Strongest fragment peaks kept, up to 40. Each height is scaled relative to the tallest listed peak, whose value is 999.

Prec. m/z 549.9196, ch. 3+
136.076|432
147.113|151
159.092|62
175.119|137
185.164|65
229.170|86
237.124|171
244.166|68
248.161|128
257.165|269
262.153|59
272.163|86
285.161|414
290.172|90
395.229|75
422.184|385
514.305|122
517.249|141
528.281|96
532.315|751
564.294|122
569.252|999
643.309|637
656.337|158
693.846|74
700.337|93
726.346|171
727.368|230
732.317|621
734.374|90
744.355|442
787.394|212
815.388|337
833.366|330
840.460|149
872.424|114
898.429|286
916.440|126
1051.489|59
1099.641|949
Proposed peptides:
1. LREEDTATYFC[Carbamidomethyl]SR | 99%
Mods: carbamidomethylation on C11; Formula: C69H106N20O25S; Mass error: +0.7 ppm; Matched intensity: 53%; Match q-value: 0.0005; Source protein: Immunoglobulin heavy variable 13-2 (Ighv13-2, A0A0A6YWN3); Position in protein: 107-119; Species: Mus musculus
Assignments: {"y4": 569.252, "b5": 643.309, "y5": 732.317, "b6": 744.355, "immonium Y": 136.076, "y3": 422.184, "b7": 815.388, "y6": 833.366, "b8-H2O": 898.429, "a7": 787.394, "b6-H2O": 726.346, "y1": 175.119, "b8": 916.440, "b4": 528.281, "y2": 262.153}

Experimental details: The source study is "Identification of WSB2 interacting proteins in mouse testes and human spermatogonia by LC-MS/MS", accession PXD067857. The study covers Homo sapiens and Mus musculus. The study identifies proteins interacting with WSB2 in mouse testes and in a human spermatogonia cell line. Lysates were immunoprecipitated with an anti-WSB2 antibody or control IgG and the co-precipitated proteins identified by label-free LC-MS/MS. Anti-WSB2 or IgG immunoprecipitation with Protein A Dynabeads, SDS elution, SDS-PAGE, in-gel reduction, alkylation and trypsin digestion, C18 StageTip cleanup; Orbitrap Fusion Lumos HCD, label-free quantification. Experimental condition: material: testis lysate; treatment: control IgG pull-down. Digestion enzyme: trypsin. The instrument used was Orbitrap Fusion Lumos. Processing: isotope clusters collapsed and converted to charge 1; other peaks left as measured.